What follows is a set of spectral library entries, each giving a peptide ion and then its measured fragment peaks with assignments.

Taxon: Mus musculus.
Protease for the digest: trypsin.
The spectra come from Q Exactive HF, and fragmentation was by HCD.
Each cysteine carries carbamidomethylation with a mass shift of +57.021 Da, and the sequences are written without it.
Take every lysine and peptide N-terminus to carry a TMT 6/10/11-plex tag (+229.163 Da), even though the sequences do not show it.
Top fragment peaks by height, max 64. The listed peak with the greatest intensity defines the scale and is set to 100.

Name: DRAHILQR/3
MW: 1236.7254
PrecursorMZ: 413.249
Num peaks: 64
136.051 4
154.061 6
157.108 4 y1-H2O
158.045 5
158.092 22 y1-NH3
175.115 2
175.119 100 y1
176.160 3
178.134 5
181.109 6 internal AH-CO
183.124 5
192.077 6
199.181 4
209.103 14 internal AH
211.119 5
223.155 16
225.124 5
226.119 6
227.103 5
230.170 20 tag ion
242.150 10 b2-H2O++
248.180 8
251.152 13 b2++
252.098 5
268.140 11
269.124 10
273.212 6
286.151 21 y2-NH3
301.428 11
303.177 20 y2
322.187 8 internal AHI
332.690 16
334.912 5
337.925 2
341.203 12
344.213 3
345.197 24 b1
346.224 5
346.687 12 b4-NH3++
352.922 3
353.858 2
355.201 25 b4++
362.223 15
364.173 6
381.224 5
382.208 7
397.746 16
399.235 12 y3-NH3
416.261 63 y3
454.288 4
456.277 11
459.277 9 b6-H2O++
484.272 32 b2-NH3
501.298 2 b2
527.314 25
529.346 52 y4
540.809 3
555.309 50 b3-NH3
637.358 4
664.373 7
666.405 21 y5
692.369 14 b4-NH3
709.395 10 b4
737.442 10 y6
Match probability: 99%

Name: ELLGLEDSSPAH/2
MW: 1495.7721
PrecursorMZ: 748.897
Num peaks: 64
120.081 2
134.055 1
135.413 1
137.106 1
141.102 1 internal PA-CO
156.077 100 y1
169.098 2 internal PA
177.750 1
179.626 1
209.103 2 y2-H2O
213.293 30
227.067 1
227.114 15 y2
230.171 20 tag ion
230.177 2
237.098 1
243.134 1 internal LE
248.181 8
262.802 1
296.088 1
301.420 3
301.431 6
306.156 2 y3-H2O
314.741 1
315.738 1
320.410 1
324.167 16 y3
331.218 5 a1
359.212 20 b1
376.276 2
393.187 2 y4-H2O
444.302 6 a2
472.297 20 b2
497.293 1
557.763 1
570.381 2
585.382 16 b3
642.403 31 b4
654.500 1
681.916 1
682.471 1
685.302 1
697.638 1
713.858 1
727.492 5 a5
732.367 1
755.487 13 b5
881.370 1
884.529 7 b6
906.131 1
913.153 1
929.191 1
999.557 5 b7
1014.779 1
1016.247 1
1017.535 1
1058.590 1 a8
1068.575 2 b8-H2O
1086.586 4 b8
1145.622 2
1155.605 2 b9-H2O
1199.226 1
1362.379 1
1516.635 1
Match probability: 99%